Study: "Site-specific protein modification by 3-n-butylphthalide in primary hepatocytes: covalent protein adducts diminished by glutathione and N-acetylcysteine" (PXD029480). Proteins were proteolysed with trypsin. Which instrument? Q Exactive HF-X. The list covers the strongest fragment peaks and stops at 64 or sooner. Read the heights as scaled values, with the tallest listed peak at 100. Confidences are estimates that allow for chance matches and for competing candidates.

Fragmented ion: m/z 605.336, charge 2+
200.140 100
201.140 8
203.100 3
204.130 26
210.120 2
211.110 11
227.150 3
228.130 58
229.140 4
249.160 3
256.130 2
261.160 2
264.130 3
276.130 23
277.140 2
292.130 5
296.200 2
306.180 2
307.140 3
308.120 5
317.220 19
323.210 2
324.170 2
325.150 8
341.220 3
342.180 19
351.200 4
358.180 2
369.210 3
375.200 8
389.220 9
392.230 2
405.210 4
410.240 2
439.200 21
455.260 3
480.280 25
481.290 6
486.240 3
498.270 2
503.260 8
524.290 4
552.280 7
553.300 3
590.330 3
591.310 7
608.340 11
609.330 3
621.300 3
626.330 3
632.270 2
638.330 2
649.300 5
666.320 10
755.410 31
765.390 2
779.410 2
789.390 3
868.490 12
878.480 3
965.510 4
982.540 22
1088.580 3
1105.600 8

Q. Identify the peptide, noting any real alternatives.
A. NLNIFQYIGK, near certain

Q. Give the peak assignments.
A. a2 (200.140), b2-H2O (210.120), b2-NH3 (211.110), b2 (228.130), int. IF (261.160), int. QY (292.130), y3 (317.220), b3-H2O (324.170), b3-NH3 (325.150), int. LNI (341.220), b3 (342.180), int. NIF (375.200), int. IFQ (389.220), int. QYI (405.210), int. FQY (439.200), b4 (455.260), y4 (480.280), int. NIFQ (503.260), int. IFQY (552.280), y5-NH3 (591.310), y5 (608.340), y6 (755.410), y7 (868.490), y8-NH3 (965.510), y8 (982.540)